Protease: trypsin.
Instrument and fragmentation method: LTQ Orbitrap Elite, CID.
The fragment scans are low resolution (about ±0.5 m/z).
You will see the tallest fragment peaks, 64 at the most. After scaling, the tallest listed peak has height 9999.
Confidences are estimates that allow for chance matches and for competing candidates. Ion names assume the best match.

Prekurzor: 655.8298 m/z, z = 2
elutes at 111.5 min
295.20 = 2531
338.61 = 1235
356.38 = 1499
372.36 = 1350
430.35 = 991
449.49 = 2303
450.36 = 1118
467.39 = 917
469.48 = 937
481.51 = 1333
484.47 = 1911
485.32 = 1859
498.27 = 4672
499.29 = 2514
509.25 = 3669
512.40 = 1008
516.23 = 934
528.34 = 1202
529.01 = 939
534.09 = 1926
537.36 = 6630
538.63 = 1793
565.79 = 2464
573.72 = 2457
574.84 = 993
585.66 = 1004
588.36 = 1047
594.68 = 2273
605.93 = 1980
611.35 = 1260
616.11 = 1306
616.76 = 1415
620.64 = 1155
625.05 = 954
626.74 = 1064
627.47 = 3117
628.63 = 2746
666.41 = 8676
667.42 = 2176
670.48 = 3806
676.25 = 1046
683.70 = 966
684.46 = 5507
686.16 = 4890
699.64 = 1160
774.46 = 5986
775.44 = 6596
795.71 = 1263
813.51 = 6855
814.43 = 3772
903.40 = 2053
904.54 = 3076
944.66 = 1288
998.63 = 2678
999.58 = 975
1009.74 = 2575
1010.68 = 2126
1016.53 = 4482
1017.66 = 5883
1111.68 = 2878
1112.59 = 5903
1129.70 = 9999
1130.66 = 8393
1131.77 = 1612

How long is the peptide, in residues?
The peptide is 11 residues long.

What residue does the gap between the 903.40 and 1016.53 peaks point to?
Difference 113.13, in line with leucine or isoleucine (L/I) (residue mass 113.08).

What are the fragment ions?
[(295.20, "y2 +LY"), (537.36, "y4 +EL"), (666.41, "y5 +E"), (813.51, "y6 +F"), (498.27, "b5"), (774.46, "b7 +FE"), (903.40, "b8 +E"), (1016.53, "b9 +L"), (1129.70, "b10 +L"), (998.63, "b9-H2O"), (1111.68, "b10-H2O"), (667.42, "y5 M+1"), (814.43, "y6 M+1"), (999.58, "b9-H2O M+1"), (1130.66, "b10 M+1")]

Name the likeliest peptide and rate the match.
SVDPVFEELLY (high, 99%)

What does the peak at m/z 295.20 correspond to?
m/z 295.20: y2, the last 2 residues (LY), charge 1+.